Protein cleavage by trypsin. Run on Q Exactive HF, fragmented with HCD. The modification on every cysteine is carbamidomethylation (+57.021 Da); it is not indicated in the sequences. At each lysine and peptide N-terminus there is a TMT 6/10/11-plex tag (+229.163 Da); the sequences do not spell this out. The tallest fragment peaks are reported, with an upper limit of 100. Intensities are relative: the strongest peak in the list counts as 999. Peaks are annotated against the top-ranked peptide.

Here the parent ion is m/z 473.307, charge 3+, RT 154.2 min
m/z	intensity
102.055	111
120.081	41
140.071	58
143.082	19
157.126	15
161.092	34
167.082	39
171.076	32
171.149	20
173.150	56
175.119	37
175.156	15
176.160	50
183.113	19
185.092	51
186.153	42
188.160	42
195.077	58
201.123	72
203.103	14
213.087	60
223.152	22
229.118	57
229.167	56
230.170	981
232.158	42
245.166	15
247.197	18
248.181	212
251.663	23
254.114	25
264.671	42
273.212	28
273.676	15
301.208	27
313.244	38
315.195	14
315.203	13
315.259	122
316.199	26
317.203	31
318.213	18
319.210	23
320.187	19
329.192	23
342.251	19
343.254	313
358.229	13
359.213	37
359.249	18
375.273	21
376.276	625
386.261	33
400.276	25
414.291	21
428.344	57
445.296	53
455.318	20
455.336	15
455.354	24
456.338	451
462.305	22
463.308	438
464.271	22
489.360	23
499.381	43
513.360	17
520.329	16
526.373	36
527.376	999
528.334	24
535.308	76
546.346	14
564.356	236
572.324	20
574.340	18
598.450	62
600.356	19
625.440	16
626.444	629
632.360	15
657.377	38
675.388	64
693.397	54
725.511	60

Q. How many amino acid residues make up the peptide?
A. It has 9 residues.

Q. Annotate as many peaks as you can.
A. {"376.276": "y1 +K", "463.308": "y2 +S", "232.158": "y2^2", "564.356": "y3 +T", "693.397": "y4 +E", "343.254": "b1 +L", "456.338": "b2 +I", "527.376": "b3 +A", "626.444": "b4 +V", "725.511": "b5 +V", "359.249": "y1-NH3", "445.296": "y2-H2O", "223.152": "y2-H2O^2", "546.346": "y3-H2O", "273.676": "y3-H2O^2", "675.388": "y4-H2O", "315.259": "a1", "428.344": "a2", "499.381": "a3", "598.450": "a4", "201.123": "internal VE-CO", "229.118": "internal VE", "102.055": "imm(E)", "230.170": "intact tag"}

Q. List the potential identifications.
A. LIAVVETSK
Est. probability: 0.99